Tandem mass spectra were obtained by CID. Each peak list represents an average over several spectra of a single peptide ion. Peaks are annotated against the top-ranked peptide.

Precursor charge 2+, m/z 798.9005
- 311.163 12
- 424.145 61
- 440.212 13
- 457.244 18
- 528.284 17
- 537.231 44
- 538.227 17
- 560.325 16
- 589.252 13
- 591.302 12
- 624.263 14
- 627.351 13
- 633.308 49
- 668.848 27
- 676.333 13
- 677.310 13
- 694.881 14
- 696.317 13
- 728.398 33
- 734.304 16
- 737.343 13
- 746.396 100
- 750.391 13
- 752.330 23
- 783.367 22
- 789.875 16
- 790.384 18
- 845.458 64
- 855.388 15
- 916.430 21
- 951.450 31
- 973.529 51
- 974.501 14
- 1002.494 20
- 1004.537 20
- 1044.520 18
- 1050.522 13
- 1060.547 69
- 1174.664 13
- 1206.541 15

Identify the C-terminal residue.
Arginine, written R.

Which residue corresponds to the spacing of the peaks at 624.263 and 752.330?
Observed difference: 128.067. Matching residue: glutamine (Q). Residue mass: 128.059.

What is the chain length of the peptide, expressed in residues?
The peptide is 13 residues long.

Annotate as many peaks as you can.
633.308 is y5 | 746.396 is y6 +I | 845.458 is y7 +V | 973.529 is y8 +Q | 1060.547 is y9 +S | 668.848 is y11++ +YL | 424.145 is b3 +MEY | 537.231 is b4 +L | 624.263 is b5 +S | 752.330 is b6 +Q | 728.398 is y6-H2O | 734.304 is b6-H2O | 789.875 is precursor-H2O++ | 790.384 is precursor-NH3++ | 538.227 is b4 M+1

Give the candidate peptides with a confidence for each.
MEYLSQVIDETLR (0.99)

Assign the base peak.
The ion y6 gives the peak at m/z 746.396; it corresponds to the last 6 residues (IDETLR), charge 1+.

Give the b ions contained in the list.
b3, b4, b5 and b6.

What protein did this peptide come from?
Cytochrome P450 88A1 (CYP88A1, Q43246), residues 380 to 392.